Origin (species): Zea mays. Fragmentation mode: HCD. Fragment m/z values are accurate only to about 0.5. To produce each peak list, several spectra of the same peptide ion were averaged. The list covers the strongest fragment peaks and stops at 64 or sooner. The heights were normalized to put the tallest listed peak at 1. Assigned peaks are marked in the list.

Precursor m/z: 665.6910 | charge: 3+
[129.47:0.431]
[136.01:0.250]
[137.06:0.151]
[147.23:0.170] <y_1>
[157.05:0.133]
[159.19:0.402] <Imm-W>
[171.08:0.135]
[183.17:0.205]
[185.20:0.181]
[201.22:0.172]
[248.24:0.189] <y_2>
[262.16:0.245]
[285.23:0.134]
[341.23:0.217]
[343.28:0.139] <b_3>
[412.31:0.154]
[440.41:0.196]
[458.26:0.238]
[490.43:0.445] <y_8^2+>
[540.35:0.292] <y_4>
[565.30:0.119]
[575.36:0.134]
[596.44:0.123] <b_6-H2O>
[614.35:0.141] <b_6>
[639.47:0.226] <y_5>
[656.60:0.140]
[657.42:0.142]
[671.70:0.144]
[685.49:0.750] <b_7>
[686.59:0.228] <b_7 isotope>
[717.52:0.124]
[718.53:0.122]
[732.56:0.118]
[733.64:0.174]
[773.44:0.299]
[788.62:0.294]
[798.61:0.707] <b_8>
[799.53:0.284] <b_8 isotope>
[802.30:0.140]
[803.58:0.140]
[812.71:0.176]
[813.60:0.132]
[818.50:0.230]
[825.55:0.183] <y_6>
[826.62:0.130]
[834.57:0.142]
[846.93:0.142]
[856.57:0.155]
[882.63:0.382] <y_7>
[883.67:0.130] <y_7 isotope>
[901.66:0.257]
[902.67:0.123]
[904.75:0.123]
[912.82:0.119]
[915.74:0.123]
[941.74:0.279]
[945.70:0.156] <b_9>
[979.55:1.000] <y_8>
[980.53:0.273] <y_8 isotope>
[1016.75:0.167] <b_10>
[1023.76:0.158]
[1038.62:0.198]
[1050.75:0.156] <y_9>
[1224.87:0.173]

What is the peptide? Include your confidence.
KVDISAAIFAPGWVYETK, near certain, 99%